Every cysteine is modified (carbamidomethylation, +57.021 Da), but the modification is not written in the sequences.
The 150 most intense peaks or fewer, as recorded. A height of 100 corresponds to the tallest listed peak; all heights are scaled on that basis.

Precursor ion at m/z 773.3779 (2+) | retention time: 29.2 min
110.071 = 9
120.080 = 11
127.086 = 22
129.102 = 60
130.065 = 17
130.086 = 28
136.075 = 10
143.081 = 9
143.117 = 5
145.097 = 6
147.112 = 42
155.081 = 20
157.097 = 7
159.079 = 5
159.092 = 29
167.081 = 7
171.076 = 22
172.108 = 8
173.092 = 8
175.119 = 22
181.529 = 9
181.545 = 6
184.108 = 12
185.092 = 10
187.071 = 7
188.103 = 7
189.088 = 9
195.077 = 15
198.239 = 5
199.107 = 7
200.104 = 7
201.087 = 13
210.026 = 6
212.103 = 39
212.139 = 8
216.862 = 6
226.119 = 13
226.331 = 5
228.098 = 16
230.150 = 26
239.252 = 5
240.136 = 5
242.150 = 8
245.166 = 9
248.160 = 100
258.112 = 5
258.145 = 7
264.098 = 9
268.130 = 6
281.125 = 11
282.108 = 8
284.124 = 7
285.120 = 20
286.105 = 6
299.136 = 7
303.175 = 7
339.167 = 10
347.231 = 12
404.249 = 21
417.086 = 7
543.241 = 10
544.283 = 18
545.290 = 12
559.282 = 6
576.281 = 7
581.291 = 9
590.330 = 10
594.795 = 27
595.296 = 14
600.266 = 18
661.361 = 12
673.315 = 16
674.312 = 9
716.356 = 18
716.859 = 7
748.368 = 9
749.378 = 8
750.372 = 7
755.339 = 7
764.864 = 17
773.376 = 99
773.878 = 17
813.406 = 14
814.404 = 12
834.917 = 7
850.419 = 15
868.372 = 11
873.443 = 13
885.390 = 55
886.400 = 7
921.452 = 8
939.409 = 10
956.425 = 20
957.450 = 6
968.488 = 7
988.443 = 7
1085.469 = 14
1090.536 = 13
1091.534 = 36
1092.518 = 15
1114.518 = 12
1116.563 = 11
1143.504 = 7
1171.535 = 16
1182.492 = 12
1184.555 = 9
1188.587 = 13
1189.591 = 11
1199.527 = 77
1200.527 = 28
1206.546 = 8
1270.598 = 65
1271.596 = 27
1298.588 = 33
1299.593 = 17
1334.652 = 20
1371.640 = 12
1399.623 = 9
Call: NPSMSRPDAWGVTK
Match confidence: confident, 99%
Modified residues: none | Molecular formula: C66H104N20O21S | Monoisotopic mass: 1544.7406 Da | Backbone bonds with an ion: 11 of 13 | From protein: Betaine--homocysteine S-methyltransferase 1 (Bhmt, O35490) | Neutral mass: 1544.741 Da | Order not fixed by the main ion series: S5-R6, P7-D8
Labelled peaks: y(1)-H2O at 129.102, y(1)-NH3 at 130.086, y(1) at 147.112, int. GV at 157.097, imm. W at 159.092, int. PS-H2O at 167.081, a(2) at 184.108, int. PS at 185.092, int. DA at 187.071, b(2)-NH3 at 195.077, b(2) at 212.103, y(2)-H2O at 230.150, int. GVT-H2O at 240.136, y(2) at 248.160, int. GVT at 258.145, b(3)-H2O at 281.125, b(3)-NH3 at 282.108, int. PDA at 284.124, b(3) at 299.136, y(3) at 347.231, y(4) at 404.249, y(5) at 590.330, b(11)^2 at 600.266, y(6) at 661.361, b(6) at 673.315, b(6) 13C at 674.312, y(13)^2 at 716.356, y(13)^2 13C at 716.859, precursor-NH3^2 at 764.864, precursor^2 at 773.376, precursor^2 13C at 773.878, b(8)-NH3 at 868.372, y(8) at 873.443, b(8) at 885.390, b(8) 13C at 886.400, b(9)-NH3 at 939.409, b(9) at 956.425, y(10) at 1116.563, a(11) at 1171.535, b(11)-NH3 at 1182.492, b(11) at 1199.527, b(11) 13C at 1200.527, a(12) at 1270.598, a(12) 13C at 1271.596, b(12) at 1298.588, b(12) 13C at 1299.593, y(12) at 1334.652, a(13) at 1371.640, b(13) at 1399.623

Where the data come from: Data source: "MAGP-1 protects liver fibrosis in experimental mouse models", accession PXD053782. Material from Mus musculus was analysed. Sample conditions: material: liver extracellular matrix scaffold; genotype: wild type (Mfap2+/+ littermate); treatment: carbon tetrachloride (CCl4) injection; time: 8 weeks of CCl4; extract: decellularized insoluble matrix, in-solution digest. Digested with trypsin. Fragmentation by HCD; spectra measured on LTQ Orbitrap Elite.